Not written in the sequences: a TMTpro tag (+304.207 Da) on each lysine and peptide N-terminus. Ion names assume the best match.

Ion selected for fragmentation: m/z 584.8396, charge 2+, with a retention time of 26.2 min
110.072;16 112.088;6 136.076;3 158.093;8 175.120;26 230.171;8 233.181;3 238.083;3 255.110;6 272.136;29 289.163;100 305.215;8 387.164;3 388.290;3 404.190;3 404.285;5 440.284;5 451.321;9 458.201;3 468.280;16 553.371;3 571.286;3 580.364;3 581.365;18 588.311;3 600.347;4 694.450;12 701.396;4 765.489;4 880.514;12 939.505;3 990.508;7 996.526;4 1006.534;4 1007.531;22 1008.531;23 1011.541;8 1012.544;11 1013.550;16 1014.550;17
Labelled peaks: 175.120 is y_1 +R; 289.163 is y_2 +N; 404.190 is y_3 +D; 588.311 is y_5 +LA; 701.396 is y_6 +L; 468.280 is b_1 +Y; 581.365 is b_2 +L; 694.450 is b_3 +L; 765.489 is b_4 +A; 880.514 is b_5 +D; 158.093 is y_1-NH3; 272.136 is y_2-NH3; 387.164 is y_3-NH3; 458.201 is y_4-NH3; 571.286 is y_5-NH3; 440.284 is a_1; 553.371 is a_2; 112.088 is imm. R-NH3; 136.076 is imm. Y; 305.215 is cleaved tag
First choice: YLLADNR
Posterior probability: 0.99
PTMs: only the fixed ones
Calculated monoisotopic mass: 1167.6573 Da
Error: +6.3 ppm
Matched intensity: 61%
Cleavages seen: 6 of 6
Measured neutral mass: 1167.665 Da
Residues whose order the peaks leave open: none

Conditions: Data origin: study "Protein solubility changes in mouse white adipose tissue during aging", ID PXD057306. The sample was prepared from Mus musculus. The study examines how protein solubility (the insoluble proteome) changes in mouse white adipose tissue with aging. Soluble and insoluble tissue fractions were labeled with 18-plex TMT, pooled into one mix, and analyzed as a series of basic pH reverse phase fractions. Experimental condition: run type: fraction series; material: white adipose tissue; fraction: basic pH reverse phase fraction 34. The digestion used trypsin. Setup: Q Exactive HF, HCD.